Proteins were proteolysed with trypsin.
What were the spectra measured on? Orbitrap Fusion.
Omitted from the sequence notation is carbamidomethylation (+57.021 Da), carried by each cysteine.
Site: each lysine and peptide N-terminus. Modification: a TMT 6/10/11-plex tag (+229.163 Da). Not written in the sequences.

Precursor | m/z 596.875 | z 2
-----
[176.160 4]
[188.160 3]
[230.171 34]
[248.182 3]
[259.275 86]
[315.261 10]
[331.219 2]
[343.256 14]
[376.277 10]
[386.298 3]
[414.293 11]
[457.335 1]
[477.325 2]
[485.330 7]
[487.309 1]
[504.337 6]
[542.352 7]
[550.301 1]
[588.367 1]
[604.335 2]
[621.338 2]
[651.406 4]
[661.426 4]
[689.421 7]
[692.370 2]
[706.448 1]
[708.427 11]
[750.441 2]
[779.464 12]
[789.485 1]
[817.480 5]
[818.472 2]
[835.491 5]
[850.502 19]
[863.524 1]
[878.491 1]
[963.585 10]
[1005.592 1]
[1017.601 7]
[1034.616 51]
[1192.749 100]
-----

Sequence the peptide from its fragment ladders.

In neutral form, the 2+ precursor at m/z 596.875 has a mass of 1191.735 Da.

y series, read from the C-terminus, starting from water plus a proton (19.018):
y1 376.277: +357.259 = K(+229.16)
y2 504.337: +128.060 = Q
y3 651.406: +147.069 = F
y4 708.427: +57.021 = G
y5 779.464: +71.037 = A
y6 850.502: +71.038 = A
MH+ minus the last y ion: 342.24 = L/I with the terminal +229.16

Here is the b series, read from the N-terminus and starting from a proton (1.007):
b1 343.256: +342.249 = L/I with the terminal +229.16
b2 414.293: +71.037 = A
b3 485.330: +71.037 = A
b4 542.352: +57.022 = G
b5 689.421: +147.069 = F
b6 817.480: +128.059 = Q
Step from the last b ion to MH+ less water: 357.25 = K(+229.16)

LAAGFQK, calculated mass 1191.738 Da, is the peptide that was matched. Telling L from I takes more than these masses.

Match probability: 99%
Matched peaks:
  376.277 y(1)
  504.337 y(2)
  651.406 y(3)
  708.427 y(4)
  779.464 y(5)
  850.502 y(6)
  343.256 b(1)
  414.293 b(2)
  485.330 b(3)
  542.352 b(4)
  689.421 b(5)
  817.480 b(6)
  487.309 y(2)-NH3
  315.261 a(1)
  386.298 a(2)
  457.335 a(3)
  661.426 a(5)
  789.485 a(6)
  588.367 precursor-NH3^2+
  1192.749 precursor
  230.171 cleaved tag